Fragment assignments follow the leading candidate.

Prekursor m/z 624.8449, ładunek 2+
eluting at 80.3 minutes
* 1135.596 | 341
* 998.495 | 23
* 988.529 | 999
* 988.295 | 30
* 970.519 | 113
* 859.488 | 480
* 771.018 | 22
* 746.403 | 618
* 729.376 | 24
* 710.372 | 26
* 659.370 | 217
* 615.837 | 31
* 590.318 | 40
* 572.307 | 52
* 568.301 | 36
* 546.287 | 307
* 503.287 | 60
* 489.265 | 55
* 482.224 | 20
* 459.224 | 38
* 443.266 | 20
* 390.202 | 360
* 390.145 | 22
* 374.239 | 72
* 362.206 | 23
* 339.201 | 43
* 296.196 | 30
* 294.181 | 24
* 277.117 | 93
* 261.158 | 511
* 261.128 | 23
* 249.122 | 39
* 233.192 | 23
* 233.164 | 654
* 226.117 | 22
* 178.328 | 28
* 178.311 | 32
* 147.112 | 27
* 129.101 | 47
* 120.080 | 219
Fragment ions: 147.112 y1, 374.239 y3, 489.265 y4, 546.287 y5, 659.370 y6, 746.403 y7, 859.488 y8, 1135.596 y10, 568.301 y10^2, 261.158 b2, 390.202 b3, 503.287 b4, 590.318 b5, 988.529 b9, 129.101 y1-H2O, 729.376 y7-NH3, 572.307 b5-H2O, 970.519 b9-H2O, 233.164 a2, 362.206 a3, 615.837 parent-H2O^2, 249.122 int FE-CO, 277.117 int FE, 120.080 imm(F)
Suggested sequence: IFELSLGDLNK
Match confidence: near certain
Next best: none found
Molecular formula: C57H93N13O18
Monoisotopic mass: 1247.6762 Da
Explained intensity: 93%
Cleavages seen: 10 of 10
Protein: Small ribosomal subunit protein eS1 (RPS1, A0A511K9V3)
Organism: Rhodotorula toruloides
Residues whose order the peaks leave open: none

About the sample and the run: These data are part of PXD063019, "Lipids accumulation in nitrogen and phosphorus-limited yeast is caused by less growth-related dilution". Organisms in this study: Yarrowia lipolytica and Rhodotorula toruloides. The digestion used trypsin. Tandem mass spectra were obtained by HCD.